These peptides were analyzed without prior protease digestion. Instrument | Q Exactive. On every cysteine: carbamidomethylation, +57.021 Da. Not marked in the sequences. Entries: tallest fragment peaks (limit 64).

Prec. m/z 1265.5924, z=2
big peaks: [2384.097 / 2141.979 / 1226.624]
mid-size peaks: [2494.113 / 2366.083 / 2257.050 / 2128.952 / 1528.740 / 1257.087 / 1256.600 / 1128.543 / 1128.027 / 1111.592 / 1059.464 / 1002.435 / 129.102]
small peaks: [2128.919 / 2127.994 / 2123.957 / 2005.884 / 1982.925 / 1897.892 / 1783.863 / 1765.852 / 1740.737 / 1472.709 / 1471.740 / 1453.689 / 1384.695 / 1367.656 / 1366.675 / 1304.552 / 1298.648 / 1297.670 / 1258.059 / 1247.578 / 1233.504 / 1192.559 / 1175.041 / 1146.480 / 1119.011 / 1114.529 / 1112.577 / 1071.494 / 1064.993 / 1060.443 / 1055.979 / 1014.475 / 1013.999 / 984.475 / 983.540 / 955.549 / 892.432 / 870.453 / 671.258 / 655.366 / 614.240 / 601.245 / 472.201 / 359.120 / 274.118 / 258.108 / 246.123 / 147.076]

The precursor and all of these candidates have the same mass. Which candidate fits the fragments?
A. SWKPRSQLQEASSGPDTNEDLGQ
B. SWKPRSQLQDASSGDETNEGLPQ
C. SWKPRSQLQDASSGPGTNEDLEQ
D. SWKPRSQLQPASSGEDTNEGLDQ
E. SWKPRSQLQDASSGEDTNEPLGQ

C: SWKPRSQLQDASSGPGTNEDLEQ. Number of matched b and y ions: 11 for A, 21 for B, 28 for C, 11 for D and 21 for E.

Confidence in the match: 99%
Peaks accounted for:
147.076	y(1)
246.123	a(2)
258.108	y(2)-H2O
274.118	b(2)
359.120	NED internal
472.201	NEDL internal
614.240	PGTNED internal
655.366	b(5)
870.453	b(7)
892.432	b(17)(2+)
955.549	a(8)
983.540	b(8)
1002.435	y(9)
1013.999	b(19)(2+)
1055.979	y(20)-H2O(2+)
1059.464	y(10)
1064.993	y(20)(2+)
1071.494	b(20)(2+)
1111.592	b(9)
1119.011	b(21)-H2O(2+)
1128.027	b(21)(2+)
1146.480	y(11)
1192.559	b(22)(2+)
1226.624	b(10)
1233.504	y(12)
1256.600	p-H2O(2+)
1257.087	p-NH3(2+)
1297.670	b(11)
1304.552	y(13)
1366.675	b(12)-H2O
1367.656	b(12)-NH3
1384.695	b(12)
1471.740	b(13)
1528.740	b(14)
1765.852	b(17)-H2O
1783.863	b(17)
1897.892	b(18)
2123.957	b(20)-H2O
2128.952	y(20)
2141.979	b(20)
2257.050	y(21)
2366.083	b(22)-H2O
2384.097	b(22)